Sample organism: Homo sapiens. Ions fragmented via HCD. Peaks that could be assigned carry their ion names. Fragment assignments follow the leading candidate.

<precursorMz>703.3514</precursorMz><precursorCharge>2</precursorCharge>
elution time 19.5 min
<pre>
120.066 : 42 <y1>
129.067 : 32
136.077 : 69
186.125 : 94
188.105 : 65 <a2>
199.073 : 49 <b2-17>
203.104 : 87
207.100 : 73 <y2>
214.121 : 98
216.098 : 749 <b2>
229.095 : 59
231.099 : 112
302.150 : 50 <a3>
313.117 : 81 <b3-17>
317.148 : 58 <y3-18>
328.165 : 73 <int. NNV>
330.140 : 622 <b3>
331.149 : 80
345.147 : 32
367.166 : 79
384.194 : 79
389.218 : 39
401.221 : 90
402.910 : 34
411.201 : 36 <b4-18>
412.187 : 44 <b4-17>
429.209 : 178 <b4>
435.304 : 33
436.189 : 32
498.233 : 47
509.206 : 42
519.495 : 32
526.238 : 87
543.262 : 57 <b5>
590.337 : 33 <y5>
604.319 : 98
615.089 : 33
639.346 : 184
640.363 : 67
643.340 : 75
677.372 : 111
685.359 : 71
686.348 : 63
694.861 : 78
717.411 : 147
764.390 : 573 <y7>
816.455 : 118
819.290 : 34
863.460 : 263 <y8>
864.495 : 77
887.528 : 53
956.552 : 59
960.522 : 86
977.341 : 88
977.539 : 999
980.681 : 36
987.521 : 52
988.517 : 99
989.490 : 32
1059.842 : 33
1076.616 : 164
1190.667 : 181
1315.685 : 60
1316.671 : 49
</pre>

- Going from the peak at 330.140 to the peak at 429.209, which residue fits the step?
  Gap: 99.069 | Match: valine (V) | Residue mass: 99.068

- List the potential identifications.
  TNNVNVSSRVQST, probability 99%

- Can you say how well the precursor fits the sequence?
  The deviation from the calculated m/z of 703.3551 is -5.3 ppm.

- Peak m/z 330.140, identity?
  The ion b3 gives the peak at m/z 330.140; it corresponds to the first 3 residues (TNN), charge 1+.